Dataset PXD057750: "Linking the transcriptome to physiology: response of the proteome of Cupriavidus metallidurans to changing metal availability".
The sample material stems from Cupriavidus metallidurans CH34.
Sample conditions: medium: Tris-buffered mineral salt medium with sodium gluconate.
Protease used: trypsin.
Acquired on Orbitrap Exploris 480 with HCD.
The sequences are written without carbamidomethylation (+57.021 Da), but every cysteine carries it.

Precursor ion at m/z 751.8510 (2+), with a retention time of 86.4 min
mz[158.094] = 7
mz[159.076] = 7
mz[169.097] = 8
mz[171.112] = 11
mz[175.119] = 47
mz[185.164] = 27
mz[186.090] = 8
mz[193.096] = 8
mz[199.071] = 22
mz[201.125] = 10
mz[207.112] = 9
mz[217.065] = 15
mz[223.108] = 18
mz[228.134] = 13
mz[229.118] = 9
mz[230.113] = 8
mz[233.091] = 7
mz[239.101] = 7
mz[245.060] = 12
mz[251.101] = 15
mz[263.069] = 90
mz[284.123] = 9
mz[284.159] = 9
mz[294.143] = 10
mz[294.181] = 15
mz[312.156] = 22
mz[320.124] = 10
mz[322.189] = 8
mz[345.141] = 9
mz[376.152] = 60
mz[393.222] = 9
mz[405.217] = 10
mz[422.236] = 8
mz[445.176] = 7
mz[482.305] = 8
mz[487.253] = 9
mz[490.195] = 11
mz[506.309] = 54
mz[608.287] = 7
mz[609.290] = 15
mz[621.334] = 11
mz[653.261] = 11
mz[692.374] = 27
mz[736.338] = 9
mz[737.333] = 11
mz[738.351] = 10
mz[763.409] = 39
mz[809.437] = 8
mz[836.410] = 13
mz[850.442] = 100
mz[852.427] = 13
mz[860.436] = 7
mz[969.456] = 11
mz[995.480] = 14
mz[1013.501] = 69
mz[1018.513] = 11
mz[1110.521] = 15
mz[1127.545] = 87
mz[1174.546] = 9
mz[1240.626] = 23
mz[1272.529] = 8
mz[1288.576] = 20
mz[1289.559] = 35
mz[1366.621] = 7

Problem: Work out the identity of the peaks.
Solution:
158.09,y1-NH3
159.08,int SA
175.12,y1
199.07,b2-CH4SO
201.13,int DL-CO
223.11,int YS-CO
228.13,int LN
229.12,int DL
230.11,int SAA
233.09,int YS-H2O
245.06,b2-H2O
251.10,int YS
263.07,b2
312.16,b3-CH4SO
322.19,y2
345.14,int SAAD
376.15,b3
393.22,y3
490.20,b4
506.31,y4
621.33,y5
653.26,b5
692.37,y6
763.41,y7
850.44,y8
995.48,y9-H2O
1013.50,y9
1110.52,y10-NH3
1127.55,y10
1240.63,y11

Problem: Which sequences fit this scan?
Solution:
- M[Oxidation]DLNYSAADIAFR - 0.99

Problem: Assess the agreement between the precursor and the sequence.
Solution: Error in ppm: +0.2 (calculated m/z 751.8508).